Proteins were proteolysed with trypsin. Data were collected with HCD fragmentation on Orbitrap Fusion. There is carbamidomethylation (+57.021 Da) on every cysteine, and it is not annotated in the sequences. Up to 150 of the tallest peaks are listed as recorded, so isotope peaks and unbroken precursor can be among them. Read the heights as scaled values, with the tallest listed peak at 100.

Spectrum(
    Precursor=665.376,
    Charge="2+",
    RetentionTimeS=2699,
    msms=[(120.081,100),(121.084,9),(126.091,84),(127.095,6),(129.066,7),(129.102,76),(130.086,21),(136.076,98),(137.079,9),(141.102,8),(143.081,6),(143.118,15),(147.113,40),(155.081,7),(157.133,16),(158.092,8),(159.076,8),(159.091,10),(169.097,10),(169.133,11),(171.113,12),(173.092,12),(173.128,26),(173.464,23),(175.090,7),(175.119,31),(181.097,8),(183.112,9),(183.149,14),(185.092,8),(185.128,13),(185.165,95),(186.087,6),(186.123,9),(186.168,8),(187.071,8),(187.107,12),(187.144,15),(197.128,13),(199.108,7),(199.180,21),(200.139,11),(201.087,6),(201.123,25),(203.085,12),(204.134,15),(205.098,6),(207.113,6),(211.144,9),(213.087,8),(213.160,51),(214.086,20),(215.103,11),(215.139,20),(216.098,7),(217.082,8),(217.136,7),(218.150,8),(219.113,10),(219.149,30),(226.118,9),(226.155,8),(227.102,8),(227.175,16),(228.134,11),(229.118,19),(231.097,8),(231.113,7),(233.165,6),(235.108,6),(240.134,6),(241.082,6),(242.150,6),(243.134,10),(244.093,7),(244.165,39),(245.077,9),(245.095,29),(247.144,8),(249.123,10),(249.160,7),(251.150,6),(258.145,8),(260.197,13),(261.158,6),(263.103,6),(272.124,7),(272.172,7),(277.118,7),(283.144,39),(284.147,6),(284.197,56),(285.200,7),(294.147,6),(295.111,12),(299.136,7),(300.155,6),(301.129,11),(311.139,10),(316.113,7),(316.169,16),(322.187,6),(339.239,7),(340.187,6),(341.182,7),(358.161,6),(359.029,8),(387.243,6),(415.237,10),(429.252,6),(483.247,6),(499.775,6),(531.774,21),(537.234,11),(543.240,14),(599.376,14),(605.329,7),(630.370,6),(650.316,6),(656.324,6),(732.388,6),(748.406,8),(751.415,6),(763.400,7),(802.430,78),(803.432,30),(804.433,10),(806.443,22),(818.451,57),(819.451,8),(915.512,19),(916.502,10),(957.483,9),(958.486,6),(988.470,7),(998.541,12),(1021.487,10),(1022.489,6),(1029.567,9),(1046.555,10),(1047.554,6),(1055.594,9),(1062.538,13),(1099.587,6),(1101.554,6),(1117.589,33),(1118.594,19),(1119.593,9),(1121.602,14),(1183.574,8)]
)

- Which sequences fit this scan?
  VIAMLPTNTEIK (99%)

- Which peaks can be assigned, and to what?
  y1-18 at 129.102; y1-17 at 130.086; y1 at 147.113; a2 at 185.165; a2 13C at 186.168; b2 at 213.160; y2 at 260.197; b3 at 284.197; b3 13C at 285.200; int. IAM at 316.169; a4 at 387.243; b4 at 415.237; int. IAML at 429.252; int. PTNTE at 543.240; int. PTNTEI at 656.324; y7 at 802.430; y7 13C at 803.432; y7 13C2 at 804.433; y8 at 915.512; y9 at 1046.555; y9 13C at 1047.554; y10-18 at 1099.587; y10 at 1117.589; y10 13C at 1118.594; y10 13C2 at 1119.593

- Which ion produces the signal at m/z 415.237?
  The peak at m/z 415.237 is b4: the first 4 residues (VIAM), charge 1+.